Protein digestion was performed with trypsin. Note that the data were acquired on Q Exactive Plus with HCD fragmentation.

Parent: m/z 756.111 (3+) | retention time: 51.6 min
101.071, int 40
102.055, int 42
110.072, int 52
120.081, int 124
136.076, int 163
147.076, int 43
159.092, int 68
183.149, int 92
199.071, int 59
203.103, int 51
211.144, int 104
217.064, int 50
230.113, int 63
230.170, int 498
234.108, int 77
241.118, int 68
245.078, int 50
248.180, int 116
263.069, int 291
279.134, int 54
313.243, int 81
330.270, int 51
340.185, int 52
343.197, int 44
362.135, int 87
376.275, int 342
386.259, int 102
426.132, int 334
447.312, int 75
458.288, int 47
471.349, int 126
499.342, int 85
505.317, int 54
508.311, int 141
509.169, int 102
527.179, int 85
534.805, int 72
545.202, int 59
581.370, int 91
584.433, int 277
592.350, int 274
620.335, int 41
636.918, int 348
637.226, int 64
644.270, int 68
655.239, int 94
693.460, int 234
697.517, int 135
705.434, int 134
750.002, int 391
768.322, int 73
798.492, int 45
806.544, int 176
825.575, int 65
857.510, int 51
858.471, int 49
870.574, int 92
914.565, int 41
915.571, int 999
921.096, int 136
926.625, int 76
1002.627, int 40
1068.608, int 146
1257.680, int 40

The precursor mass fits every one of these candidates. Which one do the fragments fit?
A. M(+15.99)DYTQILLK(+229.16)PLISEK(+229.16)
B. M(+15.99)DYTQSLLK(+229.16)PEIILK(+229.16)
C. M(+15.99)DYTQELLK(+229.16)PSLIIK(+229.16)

A

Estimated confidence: 99%
What each peak is: 101.071 = immonium Q, 102.055 = immonium E, 136.076 = immonium Y, 183.149 = PL-CO internal, 199.071 = b2-CH4SO, 211.144 = PL internal, 230.113 = TQ internal, 230.170 = tag ion, 263.069 = b2, 343.197 = TQI internal, 362.135 = b3-CH4SO, 376.275 = y1, 426.132 = b3, 458.288 = y6(2+), 471.349 = LK(+229.16) internal, 505.317 = y2, 509.169 = b4-H2O, 527.179 = b4, 584.433 = LLK(+229.16) internal, 592.350 = y3, 636.918 = y7(2+), 637.226 = b5-H2O, 655.239 = b5, 693.460 = y8(2+), 697.517 = ILLK(+229.16) internal, 705.434 = y4, 750.002 = y9(2+), 768.322 = b6, 806.544 = y10(2+), 870.574 = y11(2+), 915.571 = y6, 921.096 = y12(2+), 1002.627 = y13(2+)